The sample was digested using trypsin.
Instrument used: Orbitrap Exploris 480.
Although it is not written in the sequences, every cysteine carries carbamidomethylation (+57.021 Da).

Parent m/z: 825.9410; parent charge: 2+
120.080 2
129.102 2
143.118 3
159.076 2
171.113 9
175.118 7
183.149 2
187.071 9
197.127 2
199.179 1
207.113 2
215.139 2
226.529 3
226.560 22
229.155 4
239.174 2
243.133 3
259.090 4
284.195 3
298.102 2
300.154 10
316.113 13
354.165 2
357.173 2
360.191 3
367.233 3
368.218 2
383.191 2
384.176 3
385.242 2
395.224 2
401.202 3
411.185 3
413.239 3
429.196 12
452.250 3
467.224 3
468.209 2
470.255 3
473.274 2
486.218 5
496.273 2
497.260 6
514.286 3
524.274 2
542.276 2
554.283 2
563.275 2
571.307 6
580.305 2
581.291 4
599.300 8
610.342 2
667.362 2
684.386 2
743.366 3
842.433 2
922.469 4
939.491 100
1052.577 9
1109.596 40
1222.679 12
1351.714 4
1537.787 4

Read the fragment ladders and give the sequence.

Precursor m/z = 825.9410, charge = 2+, neutral mass = 1649.867 Da.

y ladder as read from the C-terminus, with water plus a proton (19.018) as the base:
y1 175.118: +156.100 = R
y3 467.224: +292.106 = possibly E + Y
y4 580.305: +113.081 = L/I
y5 743.366: +163.061 = Y
y6 842.433: +99.067 = V
y7 939.491: +97.058 = P
y8 1052.577: +113.086 = L/I
y9 1109.596: +57.019 = G
y10 1222.679: +113.083 = L/I
y11 1351.714: +129.035 = E
y? 1537.787: +186.073 = possibly W, or A + D, or E + G
Subtract the last y ion from the whole peptide (MH+): 113.09 = L/I

Take a proton (1.007) as the start and read the b series from the N-terminus:
b2 171.113: +170.106 = possibly A + V, or G + L/I
b3 300.154: +129.041 = E
b4 429.196: +129.042 = E
b5 542.276: +113.080 = L/I
b6 599.300: +57.024 = G

Joining the ladders at b 171.113 and y 1537.787: 57.02 = G

These singly charged ions give only part of the sequence: LGEELGLPVYL[292.106 Da]R. I and L are not distinguished.

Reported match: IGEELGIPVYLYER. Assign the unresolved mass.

- YE: calculated 292.106, observed 292.106
Whole peptide: calculated 1649.866 Da, measured 1649.867.

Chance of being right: 99%
Marked peaks: [(939.491, "y7+"), (1109.596, "y9+"), (316.113, "int. GEE"), (429.196, "b4+"), (1222.679, "y10+"), (300.154, "b3+"), (187.071, "int. GE"), (171.113, "b2+"), (1052.577, "y8+"), (599.300, "b6+"), (175.118, "y1+"), (571.307, "a6+"), (1351.714, "y11+"), (581.291, "b6-H2O+"), (259.090, "int. EE"), (1537.787, "y13+"), (922.469, "y7-NH3+"), (743.366, "y5+"), (514.286, "a5+"), (367.233, "int. GIPV"), (401.202, "a4+"), (470.255, "y7++"), (411.185, "b4-H2O+"), (413.239, "int. ELGI"), (360.191, "int. PVY"), (243.133, "int. EL"), (284.195, "int. LGI"), (467.224, "y3+"), (143.118, "a2+"), (473.274, "int. IPVY"), (215.139, "int. EL-CO"), (580.305, "y4+"), (159.076, "int. GE-CO"), (197.127, "int. PV"), (842.433, "y6+"), (524.274, "b5-H2O+"), (542.276, "b5+"), (563.275, "y4-NH3+"), (667.362, "y11-H2O++"), (298.102, "int. GEE-H2O")]